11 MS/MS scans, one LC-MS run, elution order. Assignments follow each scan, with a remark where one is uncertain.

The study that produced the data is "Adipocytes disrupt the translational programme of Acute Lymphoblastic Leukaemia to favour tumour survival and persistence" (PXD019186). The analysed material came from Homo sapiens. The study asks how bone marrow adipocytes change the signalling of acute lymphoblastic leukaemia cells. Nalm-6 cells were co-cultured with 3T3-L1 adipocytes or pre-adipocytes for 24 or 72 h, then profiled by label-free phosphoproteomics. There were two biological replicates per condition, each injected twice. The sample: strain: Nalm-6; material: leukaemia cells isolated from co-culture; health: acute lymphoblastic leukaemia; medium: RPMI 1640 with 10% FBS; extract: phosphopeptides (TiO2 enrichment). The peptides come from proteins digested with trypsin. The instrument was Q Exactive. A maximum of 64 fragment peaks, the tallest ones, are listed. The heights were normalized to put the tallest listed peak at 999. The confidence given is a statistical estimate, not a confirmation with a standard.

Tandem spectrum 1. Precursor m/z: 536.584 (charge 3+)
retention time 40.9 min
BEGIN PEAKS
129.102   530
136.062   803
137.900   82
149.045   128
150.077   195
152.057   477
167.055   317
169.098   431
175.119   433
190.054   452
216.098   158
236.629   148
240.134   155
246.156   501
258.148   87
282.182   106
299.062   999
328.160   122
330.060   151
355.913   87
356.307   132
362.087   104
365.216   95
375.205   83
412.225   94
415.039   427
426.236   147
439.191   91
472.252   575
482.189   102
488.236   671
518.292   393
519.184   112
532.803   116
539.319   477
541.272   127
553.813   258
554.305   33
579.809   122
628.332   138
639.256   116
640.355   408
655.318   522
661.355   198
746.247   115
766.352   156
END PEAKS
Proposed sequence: KEPAITSQNS[Phospho]PEAR
Certainty: very strong
Mods: phosphorylation on S10; Bond coverage: 8 of 13
Annotation: b3-H2O 2+ at 169.098; y1 at 175.119; y4 2+ at 236.629; b2-H2O at 240.134; y2 at 246.156; b2 at 258.148; int(PAI) at 282.182; y6-H3PO4 2+ at 328.160; y3 at 375.205; b4 at 426.236; y4 at 472.252; b5 at 539.319; y5-H3PO4 at 541.272; y5 at 639.256; y6-H3PO4 at 655.318

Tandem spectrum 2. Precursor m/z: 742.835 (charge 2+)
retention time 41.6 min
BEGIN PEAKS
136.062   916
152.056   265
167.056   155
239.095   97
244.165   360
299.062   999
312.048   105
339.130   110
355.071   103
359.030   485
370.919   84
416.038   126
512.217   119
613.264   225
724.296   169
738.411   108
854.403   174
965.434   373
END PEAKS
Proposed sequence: EGSTQQLQTTS[Phospho]PK
Certainty: moderate
Not ruled out: EGSTQQLQTT[Phospho]SPK [very weak]
These differ only in where the modification sits.
Annotation (best match): y2 at 244.165; y4 at 512.217; y5 at 613.264; y6-NH3 at 724.296; y7 at 854.403; y8-NH3 at 965.434

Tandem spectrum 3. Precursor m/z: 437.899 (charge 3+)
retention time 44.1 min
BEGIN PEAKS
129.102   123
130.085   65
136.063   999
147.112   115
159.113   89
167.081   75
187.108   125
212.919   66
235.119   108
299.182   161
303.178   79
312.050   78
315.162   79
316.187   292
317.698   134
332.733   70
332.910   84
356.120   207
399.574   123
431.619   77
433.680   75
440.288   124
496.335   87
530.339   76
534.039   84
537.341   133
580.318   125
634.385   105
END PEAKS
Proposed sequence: RAAPTT[Phospho]PPPPVK
Certainty: moderate
Not ruled out: RAAPT[Phospho]TPPPPVK [very weak]
These differ only in where the modification sits.
Annotation (best match): y1-H2O at 129.102; y1-NH3 at 130.085; y1 at 147.112; b3 at 299.182; y6 2+ at 317.698; y4 at 440.288; y5 at 537.341; b6-H3PO4 at 580.318; y6 at 634.385

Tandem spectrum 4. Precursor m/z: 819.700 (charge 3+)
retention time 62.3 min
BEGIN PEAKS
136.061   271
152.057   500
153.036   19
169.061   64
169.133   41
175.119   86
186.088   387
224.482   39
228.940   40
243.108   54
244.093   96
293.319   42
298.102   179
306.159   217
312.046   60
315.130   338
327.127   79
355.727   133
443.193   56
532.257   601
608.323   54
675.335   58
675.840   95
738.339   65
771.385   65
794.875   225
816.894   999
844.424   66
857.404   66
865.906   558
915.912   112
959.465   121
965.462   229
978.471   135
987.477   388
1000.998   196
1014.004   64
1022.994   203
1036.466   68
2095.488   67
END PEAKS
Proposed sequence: ANEAGGQVGPEAPRPPETS[Phospho]PEMR
Certainty: moderate
Not ruled out: ANEAGGQVGPEAPRPPET[Phospho]SPEMR [very weak]
These differ only in where the modification sits.
Annotation (best match): b2-NH3 at 169.061; y1 at 175.119; b2 at 186.088; int(GGQ) at 243.108; int(NE) at 244.093; b3-NH3 at 298.102; y2 at 306.159; b3 at 315.130; b5 at 443.193; y4 at 532.257; y12-H3PO4 2+ at 675.335; y12-H3PO4 2+ M+1 at 675.840; y15-H3PO4 2+ at 816.894; y19-H3PO4 2+ at 987.477; y20-H3PO4 2+ at 1022.994; y19 2+ at 1036.466

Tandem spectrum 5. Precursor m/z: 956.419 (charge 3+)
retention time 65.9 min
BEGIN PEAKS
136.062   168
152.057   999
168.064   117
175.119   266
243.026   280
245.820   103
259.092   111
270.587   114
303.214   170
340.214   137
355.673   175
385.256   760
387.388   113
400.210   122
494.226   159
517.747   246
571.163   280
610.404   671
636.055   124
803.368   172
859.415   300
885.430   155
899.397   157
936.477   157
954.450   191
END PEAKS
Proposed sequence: EEASLLSHSPGTSNQS[Phospho]QPC[Carbamidomethyl]S[Phospho]PKPIR
Certainty: very weak
Not ruled out: EEASLLSHS[Phospho]PGTSNQSQPC[Carbamidomethyl]S[Phospho]PKPIR [very weak]; EEASLLSHSPGTS[Phospho]NQSQPC[Carbamidomethyl]S[Phospho]PKPIR [very weak]; EEAS[Phospho]LLSHSPGTSNQSQPC[Carbamidomethyl]S[Phospho]PKPIR [very weak]
These differ only in where the modification sits.
Annotation (best match): y1 at 175.119; b2 at 259.092; y6-H3PO4 2+ at 340.214; y3 at 385.256; y8 2+ at 517.747; y5 at 610.404; b9 at 954.450

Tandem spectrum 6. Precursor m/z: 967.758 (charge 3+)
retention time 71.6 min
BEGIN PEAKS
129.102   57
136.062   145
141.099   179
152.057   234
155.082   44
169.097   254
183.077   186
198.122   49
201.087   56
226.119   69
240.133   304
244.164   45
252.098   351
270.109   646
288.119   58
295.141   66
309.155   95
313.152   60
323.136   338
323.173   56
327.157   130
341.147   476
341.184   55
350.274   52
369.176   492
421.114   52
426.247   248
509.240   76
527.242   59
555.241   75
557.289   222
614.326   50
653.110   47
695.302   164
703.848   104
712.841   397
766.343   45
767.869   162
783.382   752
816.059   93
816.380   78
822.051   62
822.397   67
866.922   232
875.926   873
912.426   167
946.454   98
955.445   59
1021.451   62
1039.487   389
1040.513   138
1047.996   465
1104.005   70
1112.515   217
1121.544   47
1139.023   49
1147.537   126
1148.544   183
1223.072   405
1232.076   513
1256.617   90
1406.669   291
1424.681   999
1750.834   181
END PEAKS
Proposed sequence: [Acetyl]-SAS[Phospho]APAAEGEGTPTQPASEKEPEMPGPR
Certainty: weak
Not ruled out: [Acetyl]-S[Phospho]ASAPAAEGEGTPTQPASEKEPEMPGPR [weak]
These differ only in where the modification sits.
Annotation (best match): int(PG) at 155.082; int(AP) at 169.097; b2-H2O at 183.077; int(QP-CO) at 198.122; b2 at 201.087; int(QP) at 226.119; int(APA) at 240.133; b3-H3PO4 at 270.109; int(EGT) at 288.119; b4-H3PO4 at 341.147; int(PAAE) at 369.176; b4-H2O at 421.114; y4 at 426.247; b6-H3PO4 at 509.240; int(PAAEGE) at 555.241; y5 at 557.289; y13-H2O 2+ at 703.848; y13 2+ at 712.841; b9-H3PO4 at 766.343; y14-H2O 2+ at 767.869; y7 at 783.382; y16-H2O 2+ at 866.922; y16 2+ at 875.926; y8 at 912.426; b20-H3PO4 2+ at 946.454; y20-NH3 2+ at 1039.487; y9 at 1040.513; y20 2+ at 1047.996; y21-NH3 2+ at 1104.005; y21 2+ at 1112.515; y22-H2O 2+ at 1139.023; y24-H2O 2+ at 1223.072; y24 2+ at 1232.076; y11 at 1256.617; y13-H2O at 1406.669; y13 at 1424.681; y16 at 1750.834

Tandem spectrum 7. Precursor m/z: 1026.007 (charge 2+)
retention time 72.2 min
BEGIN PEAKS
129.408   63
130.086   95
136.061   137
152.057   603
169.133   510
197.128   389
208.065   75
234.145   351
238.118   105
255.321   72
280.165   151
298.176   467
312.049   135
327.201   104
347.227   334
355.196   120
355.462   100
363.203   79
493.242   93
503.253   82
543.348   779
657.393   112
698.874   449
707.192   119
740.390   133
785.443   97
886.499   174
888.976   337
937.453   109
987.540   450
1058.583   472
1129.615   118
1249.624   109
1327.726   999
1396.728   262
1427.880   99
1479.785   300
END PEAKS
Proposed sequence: ASPVTTS[Phospho]PTAATTQNPVLSK
Certainty: very strong
Mods: phosphorylation on S7; Bond coverage: 11 of 19
Annotation: y1-NH3 at 130.086; int(PV-CO) at 169.133; int(PV) at 197.128; y2 at 234.145; b3-H2O at 238.118; int(PVT-H2O) at 280.165; int(PVT) at 298.176; a4 at 327.201; y3 at 347.227; b4 at 355.196; y5 at 543.348; y6 at 657.393; y14-H3PO4 2+ at 698.874; y7 at 785.443; y8 at 886.499; y9 at 987.540; y10 at 1058.583; y11 at 1129.615; y13 at 1327.726; y14-H3PO4 at 1396.728

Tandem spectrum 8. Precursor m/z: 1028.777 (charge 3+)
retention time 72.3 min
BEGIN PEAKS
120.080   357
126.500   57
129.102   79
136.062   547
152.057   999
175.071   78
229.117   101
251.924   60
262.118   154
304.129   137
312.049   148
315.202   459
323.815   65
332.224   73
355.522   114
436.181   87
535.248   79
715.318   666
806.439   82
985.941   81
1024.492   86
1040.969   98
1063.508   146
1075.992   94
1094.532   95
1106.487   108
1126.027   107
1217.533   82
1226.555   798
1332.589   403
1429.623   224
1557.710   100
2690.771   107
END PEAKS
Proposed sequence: SSFNVSDVARPEAAGS[Phospho]PPEEGGC[Carbamidomethyl]TEGTPAK
Certainty: strong
Mods: phosphorylation on S16 and carbamidomethylation on C23; Bond coverage: 8 of 29
Annotation: immonium F at 120.080; y1-H2O at 129.102; b2 at 175.071; int(FN) at 262.118; b3-H2O at 304.129; y3 at 315.202; b4 at 436.181; b5 at 535.248; y14 2+ at 715.318; b10 at 1063.508; y22-H3PO4 2+ at 1075.992; y11 at 1106.487; y12-H2O at 1217.533; y25-H3PO4 2+ at 1226.555; y13 at 1332.589; y14 at 1429.623; b16-H3PO4 at 1557.710

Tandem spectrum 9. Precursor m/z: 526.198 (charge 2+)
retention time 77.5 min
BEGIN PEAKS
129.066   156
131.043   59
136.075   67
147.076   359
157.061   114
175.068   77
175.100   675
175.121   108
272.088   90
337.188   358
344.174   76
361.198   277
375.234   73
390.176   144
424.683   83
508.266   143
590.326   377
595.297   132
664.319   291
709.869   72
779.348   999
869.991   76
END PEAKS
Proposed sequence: SSDS[Phospho]SFWR
Certainty: very strong
Mods: phosphorylation on S4; Bond coverage: 4 of 7
Annotation: a2 at 147.076; b2-H2O at 157.061; y1 at 175.121; b3-H2O at 272.088; y2-NH3 at 344.174; y2 at 361.198; y6-H3PO4 2+ at 390.176; y3 at 508.266; y4 at 595.297; y5-H3PO4 at 664.319; y6-H3PO4 at 779.348

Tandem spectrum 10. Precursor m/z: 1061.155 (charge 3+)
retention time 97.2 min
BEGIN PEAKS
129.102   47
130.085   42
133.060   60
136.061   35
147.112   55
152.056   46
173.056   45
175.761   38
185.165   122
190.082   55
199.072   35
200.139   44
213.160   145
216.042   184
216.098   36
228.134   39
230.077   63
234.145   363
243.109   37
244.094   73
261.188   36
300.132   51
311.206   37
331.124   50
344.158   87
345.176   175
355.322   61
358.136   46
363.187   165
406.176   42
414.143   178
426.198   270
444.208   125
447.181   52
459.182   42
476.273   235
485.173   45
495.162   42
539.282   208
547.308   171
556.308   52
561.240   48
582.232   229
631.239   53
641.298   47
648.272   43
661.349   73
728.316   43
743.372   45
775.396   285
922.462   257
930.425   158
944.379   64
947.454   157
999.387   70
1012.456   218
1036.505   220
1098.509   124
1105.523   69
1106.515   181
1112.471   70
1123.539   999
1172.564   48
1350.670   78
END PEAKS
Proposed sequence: VITNQYNNPAGLYS[Phospho]SENISNFNNALESK
Certainty: weak
Not ruled out: VITNQYNNPAGLYSS[Phospho]ENISNFNNALESK [very weak]; VITNQYNNPAGLY[Phospho]SSENISNFNNALESK [very weak]
These differ only in where the modification sits.
Annotation (best match): y1-H2O at 129.102; y1-NH3 at 130.085; y1 at 147.112; a2 at 185.165; int(NI-CO) at 200.139; b2 at 213.160; int(TN) at 216.098; int(NI) at 228.134; y2 at 234.145; int(NQ) at 243.109; int(EN) at 244.094; int(NNA) at 300.132; int(SEN) at 331.124; int(TNQ) at 344.158; y3-H2O at 345.176; y3 at 363.187; int(SENI) at 444.208; y4 at 476.273; b5-NH3 at 539.282; y5 at 547.308; b5 at 556.308; y6 at 661.349; y7 at 775.396; y8 at 922.462; b8-NH3 at 930.425; b8 at 947.454; y9 at 1036.505; b10-NH3 at 1098.509; y10-H2O at 1105.523; y10-NH3 at 1106.515; y10 at 1123.539; b11 at 1172.564; y12 at 1350.670

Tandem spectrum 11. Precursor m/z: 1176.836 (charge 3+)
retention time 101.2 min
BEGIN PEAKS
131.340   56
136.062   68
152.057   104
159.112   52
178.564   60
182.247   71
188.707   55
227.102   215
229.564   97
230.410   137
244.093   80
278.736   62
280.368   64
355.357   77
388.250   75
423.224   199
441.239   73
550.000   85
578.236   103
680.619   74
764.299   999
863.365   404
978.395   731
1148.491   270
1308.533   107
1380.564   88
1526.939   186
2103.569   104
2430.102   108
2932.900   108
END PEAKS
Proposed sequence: TLPEPVGTQVSMEEIQNES[Phospho]AC[Carbamidomethyl]GLDVGEC[Carbamidomethyl]ENR
Certainty: very weak
Not ruled out: TLPEPVGTQVS[Phospho]MEEIQNESAC[Carbamidomethyl]GLDVGEC[Carbamidomethyl]ENR [very weak]; TLPEPVGT[Phospho]QVSMEEIQNESAC[Carbamidomethyl]GLDVGEC[Carbamidomethyl]ENR [very weak]
These differ only in where the modification sits.
Annotation (best match): int(PE) at 227.102; int(NE) at 244.093; b4-H2O at 423.224; b4 at 441.239; y4 at 578.236; y6 at 764.299; y7 at 863.365; y8 at 978.395; y10 at 1148.491; y11 at 1308.533